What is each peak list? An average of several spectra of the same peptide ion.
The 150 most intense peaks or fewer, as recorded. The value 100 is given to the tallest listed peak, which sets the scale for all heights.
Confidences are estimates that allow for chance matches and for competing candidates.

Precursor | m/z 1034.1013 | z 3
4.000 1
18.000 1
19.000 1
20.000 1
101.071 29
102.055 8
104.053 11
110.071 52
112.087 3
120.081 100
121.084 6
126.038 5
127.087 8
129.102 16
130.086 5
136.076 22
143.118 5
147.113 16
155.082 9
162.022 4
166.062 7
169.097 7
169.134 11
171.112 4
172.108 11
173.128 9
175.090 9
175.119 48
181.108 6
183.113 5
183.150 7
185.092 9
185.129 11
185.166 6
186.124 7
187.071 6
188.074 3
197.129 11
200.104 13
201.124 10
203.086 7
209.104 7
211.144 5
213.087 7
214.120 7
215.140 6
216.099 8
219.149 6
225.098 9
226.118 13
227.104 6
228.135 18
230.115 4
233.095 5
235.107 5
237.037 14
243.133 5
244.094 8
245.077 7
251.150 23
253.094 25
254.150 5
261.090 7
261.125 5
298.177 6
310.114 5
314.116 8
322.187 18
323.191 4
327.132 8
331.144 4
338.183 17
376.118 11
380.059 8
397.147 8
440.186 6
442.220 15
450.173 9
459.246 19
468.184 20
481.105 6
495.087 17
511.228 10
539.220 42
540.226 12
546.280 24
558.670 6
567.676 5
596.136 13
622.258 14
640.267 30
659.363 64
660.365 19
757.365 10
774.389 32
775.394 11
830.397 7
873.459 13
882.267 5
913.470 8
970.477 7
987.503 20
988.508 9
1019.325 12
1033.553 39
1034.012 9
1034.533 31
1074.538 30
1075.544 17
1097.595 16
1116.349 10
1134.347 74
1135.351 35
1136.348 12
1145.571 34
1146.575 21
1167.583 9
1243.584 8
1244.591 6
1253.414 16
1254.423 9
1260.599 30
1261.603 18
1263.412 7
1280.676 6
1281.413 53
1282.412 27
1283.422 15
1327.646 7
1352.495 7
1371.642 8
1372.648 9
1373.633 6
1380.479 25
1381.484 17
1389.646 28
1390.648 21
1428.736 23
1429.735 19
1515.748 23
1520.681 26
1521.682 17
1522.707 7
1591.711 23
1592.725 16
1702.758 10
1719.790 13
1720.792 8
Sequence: HDGSAATC(+162.05)DDFVQAMEDASNVDLSHFR
Confidence: 99%
Could also be: none close
Mods: a hexose on C8
Formula: C127H190N36O51S2
Share of listed intensity explained: 58%
From protein: Aminopeptidase N (pepN, P04825)
Species: Escherichia coli
Labelled peaks: y1 +R (175.119), y2 +F (322.187), y3 +H (459.246), y4 +S (546.280), y5 +L (659.363), y6 +D (774.389), y7 +V (873.459), y8 +N (987.503), y9 +S (1074.538), y10 +A (1145.571), y11 +D (1260.599), y12 +E (1389.646), y13 +M (1520.681), y14 +A (1591.711), y15 +Q (1719.790), b2 +HD (253.094), b3 +G (310.114), b4 +S (397.147), b5 +A (468.184), b6 +A (539.220), b7 +T (640.267), y3-17 (442.220), y6-17 (757.365), y8-17 (970.477), y12-18 (1371.642), y15-17 (1702.758), b5-18 (450.173), b7-18 (622.258), a2 (225.098), a5 (440.186), a6 (511.228), int QA-28 (172.108), int LS-28 (173.128), int AM-28 (175.090), int LS-18 (183.113), int NV-28 (186.124), int DA (187.071), int QA (200.104), int LS (201.124), int AM (203.086), int NV (214.120), int GSA (216.099), int VQ (228.135), int SAA (230.115), int ME-28 (233.095), int ED (245.077), int ME (261.090), int QAM (331.144), int LSH (338.183), int MED (376.118), imm(Q) (101.071), imm(E) (102.055), imm(M) (104.053), imm(H) (110.071), imm(R-17) (112.087), imm(F) (120.081), imm(F) isotope (121.084), y2 isotope (323.191), b6 isotope (540.226), y5 isotope (660.365), y6 isotope (775.394), y8 isotope (988.508), y9 isotope (1075.544), y10 isotope (1146.575), y11 isotope (1261.603), y12-18 isotope (1372.648), y12-18 2nd isotope (1373.633), y12 isotope (1390.648), y13 isotope (1521.682), y13 2nd isotope (1522.707), y14 isotope (1592.725), y15 isotope (1720.792)

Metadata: The analysed material came from Escherichia coli. Peptide fragmentation: HCD.